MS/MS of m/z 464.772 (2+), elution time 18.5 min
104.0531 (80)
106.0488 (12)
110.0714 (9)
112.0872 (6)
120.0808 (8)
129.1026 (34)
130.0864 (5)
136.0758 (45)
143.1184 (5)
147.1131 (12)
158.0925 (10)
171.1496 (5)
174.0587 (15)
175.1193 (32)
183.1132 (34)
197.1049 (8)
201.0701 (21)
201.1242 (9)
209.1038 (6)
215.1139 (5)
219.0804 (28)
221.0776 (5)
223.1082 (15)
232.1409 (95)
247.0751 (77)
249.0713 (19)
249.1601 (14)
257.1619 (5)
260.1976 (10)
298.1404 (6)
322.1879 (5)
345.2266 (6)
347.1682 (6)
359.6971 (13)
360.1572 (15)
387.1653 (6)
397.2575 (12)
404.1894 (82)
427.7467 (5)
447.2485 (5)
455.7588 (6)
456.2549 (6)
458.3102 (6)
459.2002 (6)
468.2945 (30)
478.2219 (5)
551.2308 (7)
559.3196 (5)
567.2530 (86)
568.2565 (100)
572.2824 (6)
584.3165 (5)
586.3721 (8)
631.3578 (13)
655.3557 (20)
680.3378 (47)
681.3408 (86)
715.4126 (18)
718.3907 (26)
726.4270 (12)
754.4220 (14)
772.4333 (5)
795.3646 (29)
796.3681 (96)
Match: GREQLAVR (90%)
PTMs: none | Molecular formula: C38H69N15O12 | Calculated monoisotopic mass: 927.5250 Da | Intensity explained: 11% | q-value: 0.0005 | Measured neutral mass: 927.529 Da
Identified fragments:
104.0531 (80) = ?
106.0488 (12) = ?
110.0714 (9) = ?
112.0872 (6) = imm R-NH3
120.0808 (8) = ?
129.1026 (34) = ?
130.0864 (5) = ?
136.0758 (45) = ?
143.1184 (5) = ?
147.1131 (12) = ?
158.0925 (10) = y1-NH3
171.1496 (5) = ?
174.0587 (15) = ?
175.1193 (32) = y1
183.1132 (34) = ?
197.1049 (8) = b2-NH3
201.0701 (21) = ?
201.1242 (9) = ?
209.1038 (6) = ?
215.1139 (5) = ?
219.0804 (28) = ?
221.0776 (5) = ?
223.1082 (15) = ?
232.1409 (95) = ?
247.0751 (77) = ?
249.0713 (19) = ?
249.1601 (14) = ?
257.1619 (5) = y2-NH3
260.1976 (10) = ?
298.1404 (6) = ?
322.1879 (5) = ?
345.2266 (6) = y3
347.1682 (6) = ?
359.6971 (13) = ?
360.1572 (15) = ?
387.1653 (6) = ?
397.2575 (12) = ?
404.1894 (82) = ?
427.7467 (5) = y7-NH3++
447.2485 (5) = ?
455.7588 (6) = ?
456.2549 (6) = precursor-NH3++
458.3102 (6) = y4
459.2002 (6) = ?
468.2945 (30) = ?
478.2219 (5) = ?
551.2308 (7) = ?
559.3196 (5) = ?
567.2530 (86) = ?
568.2565 (100) = ?
572.2824 (6) = ?
584.3165 (5) = b5
586.3721 (8) = y5
631.3578 (13) = ?
655.3557 (20) = b6
680.3378 (47) = ?
681.3408 (86) = ?
715.4126 (18) = y6
718.3907 (26) = ?
726.4270 (12) = a7
754.4220 (14) = b7
772.4333 (5) = ?
795.3646 (29) = ?
796.3681 (96) = ?

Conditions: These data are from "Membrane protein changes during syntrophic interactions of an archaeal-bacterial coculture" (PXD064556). Species listed for the study: Nitratidesulfovibrio vulgaris str. Hildenborough and Methanococcus maripaludis S2. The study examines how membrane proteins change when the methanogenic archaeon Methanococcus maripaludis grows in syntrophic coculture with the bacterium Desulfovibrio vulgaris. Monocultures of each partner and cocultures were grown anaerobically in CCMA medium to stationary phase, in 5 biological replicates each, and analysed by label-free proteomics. Sample conditions: treatment: monoculture; material: whole cells; medium: CCMA medium, anaerobic, 37 °C; time: stationary phase. Protease used: trypsin. Acquired on Orbitrap Exploris 480 with HCD.